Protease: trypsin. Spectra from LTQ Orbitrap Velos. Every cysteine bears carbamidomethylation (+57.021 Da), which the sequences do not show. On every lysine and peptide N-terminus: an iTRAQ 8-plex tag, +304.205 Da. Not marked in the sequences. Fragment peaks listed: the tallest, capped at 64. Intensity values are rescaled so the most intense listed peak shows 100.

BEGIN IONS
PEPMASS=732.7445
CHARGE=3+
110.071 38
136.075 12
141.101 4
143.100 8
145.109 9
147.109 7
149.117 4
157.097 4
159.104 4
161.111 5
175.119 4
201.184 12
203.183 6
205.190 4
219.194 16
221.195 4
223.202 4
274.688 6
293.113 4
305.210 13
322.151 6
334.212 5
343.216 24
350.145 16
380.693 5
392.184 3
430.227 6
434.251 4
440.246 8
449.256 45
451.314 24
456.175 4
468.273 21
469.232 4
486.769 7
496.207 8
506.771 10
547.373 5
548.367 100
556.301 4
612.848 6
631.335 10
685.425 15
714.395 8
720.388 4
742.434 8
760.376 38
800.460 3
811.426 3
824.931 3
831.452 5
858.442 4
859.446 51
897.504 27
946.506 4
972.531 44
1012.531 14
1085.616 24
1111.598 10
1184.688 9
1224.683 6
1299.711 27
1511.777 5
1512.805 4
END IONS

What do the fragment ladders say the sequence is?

The 3+ precursor ion, m/z 732.7445, has neutral mass 2195.212 Da.

y series, read from the C-terminus, starting from water plus a proton (19.018):
y1 451.314: +432.296 = K(+304.21)
y2 548.367: +97.053 = P
y3 685.425: +137.058 = H
y4 800.460: +115.035 = possibly D
y5 897.504: +97.044 = P
y6 1012.531: +115.027 = D
y7 1111.598: +99.067 = V
y8 1224.683: +113.085 = L/I
From the end of the y ladder to the whole peptide (MH+): 971.54 = a gap of unknown composition

Starting from a proton (1.007), the b series reads from the N-terminus:
b1 468.273: +467.266 = Y with the terminal +304.21
b2 631.335: +163.062 = Y
b3 760.376: +129.041 = E
b4 859.446: +99.070 = V
b5 972.531: +113.085 = L/I
b6 1085.616: +113.085 = L/I
b7 1184.688: +99.072 = V
b8 1299.711: +115.023 = D
b10 1511.777: +212.066 = possibly D + P (order not shown)
The gap from the last b ion to the whole peptide (MH+, less water) is 666.43, which corresponds to a gap of unknown composition

Reading, N- to C-terminus: YYEVLLVDP[115.035 Da]HPK (unresolved stretches are given as masses). L = Leu or Ile.

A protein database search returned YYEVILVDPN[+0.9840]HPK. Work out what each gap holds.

N[+0.9840] weighs 115.027, for the gap of 115.035.
Calculated mass 2195.209 Da; observed 2195.212 Da.

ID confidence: confident
Assignments: 451.314 (y1) | 548.367 (y2) | 274.688 (y2++) | 685.425 (y3) | 343.216 (y3++) | 800.460 (y4) | 897.504 (y5) | 449.256 (y5++) | 1012.531 (y6) | 506.771 (y6++) | 1111.598 (y7) | 556.301 (y7++) | 1224.683 (y8) | 612.848 (y8++) | 468.273 (b1) | 631.335 (b2) | 760.376 (b3) | 859.446 (b4) | 972.531 (b5) | 1085.616 (b6) | 1184.688 (b7) | 1299.711 (b8) | 1511.777 (b10) | 824.931 (b11++) | 831.452 (a4) | 293.113 (internal YE) | 350.145 (internal PN[+0.9840]H) | 110.071 (H immonium) | 136.075 (Y immonium) | 305.210 (whole tag)